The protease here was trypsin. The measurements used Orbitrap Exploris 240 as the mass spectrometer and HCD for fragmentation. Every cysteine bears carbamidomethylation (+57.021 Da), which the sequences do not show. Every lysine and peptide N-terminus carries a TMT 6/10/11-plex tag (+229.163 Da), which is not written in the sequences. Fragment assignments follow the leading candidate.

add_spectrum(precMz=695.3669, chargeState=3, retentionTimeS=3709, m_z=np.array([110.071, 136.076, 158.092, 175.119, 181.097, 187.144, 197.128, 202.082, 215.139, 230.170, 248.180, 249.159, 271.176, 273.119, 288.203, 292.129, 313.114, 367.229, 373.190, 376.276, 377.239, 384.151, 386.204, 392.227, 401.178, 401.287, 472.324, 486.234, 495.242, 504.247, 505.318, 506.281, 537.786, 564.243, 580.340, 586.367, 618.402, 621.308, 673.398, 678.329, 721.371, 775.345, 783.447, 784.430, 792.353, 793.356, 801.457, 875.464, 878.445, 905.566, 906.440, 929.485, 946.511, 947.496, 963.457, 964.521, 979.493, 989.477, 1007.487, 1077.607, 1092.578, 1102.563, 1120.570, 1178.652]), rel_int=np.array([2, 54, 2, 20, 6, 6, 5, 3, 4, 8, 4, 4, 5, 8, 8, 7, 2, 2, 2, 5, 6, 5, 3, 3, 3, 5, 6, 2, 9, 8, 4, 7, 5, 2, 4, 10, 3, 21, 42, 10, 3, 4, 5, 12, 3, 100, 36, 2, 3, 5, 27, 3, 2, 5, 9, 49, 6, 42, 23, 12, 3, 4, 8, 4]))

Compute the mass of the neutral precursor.
In daltons, 2083.079, from (m/z − 1.00728) × 3.

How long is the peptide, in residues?
Residues: 16.

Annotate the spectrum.
175.119 -> y1 +R, 288.203 -> y2 +L, 401.287 -> y3 +I, 472.324 -> y4 +A, 586.367 -> y5 +N, 673.398 -> y6 +S, 801.457 -> y7 +Q, 964.521 -> y8 +Y, 1077.607 -> y9 +L, 1178.652 -> y10 +T, 377.239 -> b1 +F, 506.281 -> b2 +E, 621.308 -> b3 +D, 678.329 -> b4 +G, 793.356 -> b5 +D, 906.440 -> b6 +L, 1007.487 -> b7 +T, 1120.570 -> b8 +L, 158.092 -> y1-NH3, 271.176 -> y2-NH3, 783.447 -> y7-H2O, 784.430 -> y7-NH3, 392.227 -> y7-H2O(2+), 946.511 -> y8-H2O, 947.496 -> y8-NH3, 775.345 -> b5-H2O, 989.477 -> b7-H2O, 1102.563 -> b8-H2O, 878.445 -> a6, 979.493 -> a7, 1092.578 -> a8, 187.144 -> internal LT-CO, 197.128 -> internal LT-H2O, 202.082 -> internal SN, 215.139 -> internal LT, 273.119 -> internal SNA, 292.129 -> internal YQ, 386.204 -> internal SNAI, 401.178 -> internal QSNA, 136.076 -> Imm-Y, 230.170 -> intact tag

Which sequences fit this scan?
FEDGDLTLYQSNAILR (0.99)

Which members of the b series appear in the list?
b1, b2, b3, b4, b5, b6, b7 and b8.

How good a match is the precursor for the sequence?
The mass error is 0.0 ppm, as the calculated m/z is 695.3669.